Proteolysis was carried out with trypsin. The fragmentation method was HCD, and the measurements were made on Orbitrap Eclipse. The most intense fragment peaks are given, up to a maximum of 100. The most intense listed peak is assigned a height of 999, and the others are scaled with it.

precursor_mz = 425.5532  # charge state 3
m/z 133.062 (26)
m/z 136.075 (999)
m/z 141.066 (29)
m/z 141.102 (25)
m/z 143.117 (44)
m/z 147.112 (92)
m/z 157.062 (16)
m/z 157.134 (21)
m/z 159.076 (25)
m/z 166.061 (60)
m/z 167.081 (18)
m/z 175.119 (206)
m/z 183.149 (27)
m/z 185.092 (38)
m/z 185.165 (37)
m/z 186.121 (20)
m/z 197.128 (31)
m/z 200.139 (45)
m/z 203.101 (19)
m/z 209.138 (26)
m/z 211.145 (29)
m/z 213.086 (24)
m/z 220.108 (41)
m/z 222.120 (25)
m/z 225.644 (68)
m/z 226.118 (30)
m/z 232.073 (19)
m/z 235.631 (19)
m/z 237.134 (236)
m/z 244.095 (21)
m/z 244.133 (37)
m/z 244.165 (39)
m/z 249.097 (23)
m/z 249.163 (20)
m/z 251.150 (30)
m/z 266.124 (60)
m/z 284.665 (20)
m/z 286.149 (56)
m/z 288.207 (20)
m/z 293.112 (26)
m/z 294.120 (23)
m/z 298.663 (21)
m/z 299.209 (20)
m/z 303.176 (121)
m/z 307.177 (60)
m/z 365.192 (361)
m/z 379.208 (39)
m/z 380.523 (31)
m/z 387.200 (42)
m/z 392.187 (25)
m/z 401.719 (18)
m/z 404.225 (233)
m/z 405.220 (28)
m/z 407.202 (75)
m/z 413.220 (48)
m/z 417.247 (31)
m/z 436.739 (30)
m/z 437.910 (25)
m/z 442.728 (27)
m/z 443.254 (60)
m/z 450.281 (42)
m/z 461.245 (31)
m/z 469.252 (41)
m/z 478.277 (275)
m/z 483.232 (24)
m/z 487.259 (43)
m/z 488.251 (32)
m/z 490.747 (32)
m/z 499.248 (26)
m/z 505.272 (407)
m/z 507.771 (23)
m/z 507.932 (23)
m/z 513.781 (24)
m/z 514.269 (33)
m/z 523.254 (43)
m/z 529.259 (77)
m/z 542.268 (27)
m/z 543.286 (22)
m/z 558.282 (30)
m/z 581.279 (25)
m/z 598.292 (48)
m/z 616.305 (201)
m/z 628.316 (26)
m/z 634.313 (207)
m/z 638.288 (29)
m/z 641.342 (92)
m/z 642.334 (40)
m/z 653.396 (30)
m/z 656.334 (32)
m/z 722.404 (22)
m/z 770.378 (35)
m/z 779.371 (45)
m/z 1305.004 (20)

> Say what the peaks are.
y1 +R at 175.119 | y2 +Q at 303.176 | y3 +T at 404.225 | y4 +T at 505.272 | y5 +E at 634.313 | b2 +VH at 237.134 | b3 +Q at 365.192 | b4 +L at 478.277 | b5 +Y at 641.342 | b6 +E at 770.378 | y2-17 at 286.149 | y3-17 at 387.200 | y4-18 at 487.259 | y4-17 at 488.251 | y4-18^2+ at 244.133 | y5-18 at 616.305 | y6-18 at 779.371 | b4-17 at 461.245 | a2 at 209.138 | a4 at 450.281 | int(TT-18) at 185.092 | int(TT) at 203.101 | int(HQ) at 266.124 | int(YE) at 293.112 | int(HQL) at 379.208 | int(HQLY) at 542.268 | imm. Y at 136.075

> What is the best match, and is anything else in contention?
VHQLYETTQR
Probability correct: 0.99

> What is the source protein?
Dynactin subunit 2 (Dctn2, A0A9J7F1K3), residues 312 to 321.

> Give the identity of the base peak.
At m/z 136.075 the ion is imm. Y, which denotes the immonium ion of tyrosine.